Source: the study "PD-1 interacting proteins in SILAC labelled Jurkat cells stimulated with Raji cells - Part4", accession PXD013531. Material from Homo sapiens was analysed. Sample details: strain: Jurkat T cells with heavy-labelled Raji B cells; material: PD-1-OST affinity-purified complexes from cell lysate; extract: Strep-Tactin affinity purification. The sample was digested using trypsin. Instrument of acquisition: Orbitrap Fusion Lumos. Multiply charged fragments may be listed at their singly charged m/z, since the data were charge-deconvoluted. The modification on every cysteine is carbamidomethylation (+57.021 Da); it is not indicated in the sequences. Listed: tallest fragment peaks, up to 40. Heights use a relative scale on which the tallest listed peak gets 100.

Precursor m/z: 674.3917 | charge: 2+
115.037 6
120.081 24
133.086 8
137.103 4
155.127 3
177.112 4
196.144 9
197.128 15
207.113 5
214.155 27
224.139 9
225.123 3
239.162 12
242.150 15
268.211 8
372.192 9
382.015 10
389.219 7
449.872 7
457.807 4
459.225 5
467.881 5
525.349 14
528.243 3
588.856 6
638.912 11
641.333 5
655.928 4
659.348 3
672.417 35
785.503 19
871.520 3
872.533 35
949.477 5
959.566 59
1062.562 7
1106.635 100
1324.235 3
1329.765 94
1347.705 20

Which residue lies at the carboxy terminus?
It is lysine (K).

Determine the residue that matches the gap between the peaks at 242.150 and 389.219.
The residue mass of phenylalanine (F) is 147.068, which matches the gap of 147.069.

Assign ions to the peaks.
* 120.081 = Imm-F
* 155.127 = y1+
* 214.155 = a2+
* 224.139 = b2-H2O+
* 225.123 = b2-NH3+
* 242.150 = b2+
* 268.211 = y2+
* 372.192 = b3-NH3+
* 389.219 = b3+
* 459.225 = b4-NH3+
* 525.349 = y5+
* 672.417 = y6+
* 785.503 = y7+
* 872.533 = y8+
* 949.477 = b9-H2O+
* 959.566 = y9+
* 1062.562 = b10-H2O+
* 1106.635 = y10+

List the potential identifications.
QLFSSLFSGILK(+8.01) (firm, 99%)

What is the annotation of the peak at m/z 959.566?
Ion: y9+. m/z: 959.566. Corresponds to the last 9 residues (SSLFSGILK), charge 1+.

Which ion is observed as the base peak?
Ion: y10+. m/z: 1106.635. Corresponds to the last 10 residues (FSSLFSGILK), charge 1+.

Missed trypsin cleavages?
It has none.

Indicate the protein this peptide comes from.
DNA-dependent protein kinase catalytic subunit (PRKDC, P78527), residues 2807 to 2818.